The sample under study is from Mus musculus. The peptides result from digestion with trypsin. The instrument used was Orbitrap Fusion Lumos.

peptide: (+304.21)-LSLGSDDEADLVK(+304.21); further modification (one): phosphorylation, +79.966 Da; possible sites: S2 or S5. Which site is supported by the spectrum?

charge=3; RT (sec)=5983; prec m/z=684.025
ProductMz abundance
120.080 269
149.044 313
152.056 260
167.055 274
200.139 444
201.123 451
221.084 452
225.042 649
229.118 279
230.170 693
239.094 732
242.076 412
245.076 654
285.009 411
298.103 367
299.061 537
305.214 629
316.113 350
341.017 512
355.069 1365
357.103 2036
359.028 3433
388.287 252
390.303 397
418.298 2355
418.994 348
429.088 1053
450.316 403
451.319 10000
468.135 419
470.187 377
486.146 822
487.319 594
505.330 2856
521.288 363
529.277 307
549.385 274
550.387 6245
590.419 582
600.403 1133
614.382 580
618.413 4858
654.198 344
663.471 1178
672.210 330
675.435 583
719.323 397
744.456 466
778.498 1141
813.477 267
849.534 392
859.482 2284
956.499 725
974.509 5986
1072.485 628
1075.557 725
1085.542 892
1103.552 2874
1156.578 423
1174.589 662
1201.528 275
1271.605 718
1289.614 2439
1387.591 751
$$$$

The location is S5: (+304.21)-LSLGS(+79.97)DDEADLVK(+304.21). The modification must be on S5, not on S2, to fit b2 at 505.330, b3 at 618.413 and b4 at 675.435.

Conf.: 99%
Ions assigned: internal-SL = 201.123, internal-DL = 229.118, internal-DE = 245.076, internal-DEA-H2O = 298.103, whole tag = 305.214, internal-DEA = 316.113, a1 = 390.303, b1 = 418.298, y1 = 451.319, b2-H2O = 487.319, b2 = 505.330, y2 = 550.387, a3 = 590.419, b3-H2O = 600.403, b3 = 618.413, y3 = 663.471, b4 = 675.435, b5-H3PO4 = 744.456, y4 = 778.498, y5 = 849.534, b6-H3PO4 = 859.482, b7-H3PO4 = 974.509, b7 = 1072.485, b8-H3PO4 = 1103.552, b9-H3PO4 = 1174.589, b8 = 1201.528, b10-H3PO4 = 1289.614, b10 = 1387.591